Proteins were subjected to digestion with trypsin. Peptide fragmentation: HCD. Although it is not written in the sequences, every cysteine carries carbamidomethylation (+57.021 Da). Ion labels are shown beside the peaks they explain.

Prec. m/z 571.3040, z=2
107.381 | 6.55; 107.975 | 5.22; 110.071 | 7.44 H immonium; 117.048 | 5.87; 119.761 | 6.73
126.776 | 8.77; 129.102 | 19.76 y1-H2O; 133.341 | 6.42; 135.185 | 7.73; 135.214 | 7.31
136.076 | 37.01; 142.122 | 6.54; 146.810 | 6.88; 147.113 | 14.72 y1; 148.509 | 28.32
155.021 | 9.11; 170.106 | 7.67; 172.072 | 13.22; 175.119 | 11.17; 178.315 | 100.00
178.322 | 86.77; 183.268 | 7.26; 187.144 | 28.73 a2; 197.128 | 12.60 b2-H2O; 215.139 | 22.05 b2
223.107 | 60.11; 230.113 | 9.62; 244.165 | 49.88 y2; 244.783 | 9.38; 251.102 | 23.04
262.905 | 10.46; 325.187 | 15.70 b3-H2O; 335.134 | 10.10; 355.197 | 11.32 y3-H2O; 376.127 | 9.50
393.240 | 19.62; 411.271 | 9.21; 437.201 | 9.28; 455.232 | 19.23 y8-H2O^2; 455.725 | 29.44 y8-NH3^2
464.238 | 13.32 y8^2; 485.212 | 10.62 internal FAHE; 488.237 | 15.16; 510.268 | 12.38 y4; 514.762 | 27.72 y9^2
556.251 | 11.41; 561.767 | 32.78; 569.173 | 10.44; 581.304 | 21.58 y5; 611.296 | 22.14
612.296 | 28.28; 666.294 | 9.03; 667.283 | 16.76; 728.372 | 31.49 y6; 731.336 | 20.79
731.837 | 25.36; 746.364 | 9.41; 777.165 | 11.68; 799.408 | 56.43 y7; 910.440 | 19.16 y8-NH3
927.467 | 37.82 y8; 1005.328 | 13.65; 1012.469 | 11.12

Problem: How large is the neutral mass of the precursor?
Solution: Using (m/z − 1.00728) × 2, the mass is 1140.593 Da.

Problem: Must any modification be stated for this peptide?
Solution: Nope.

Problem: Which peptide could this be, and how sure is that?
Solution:
- LTQAFAHEPK, 0.99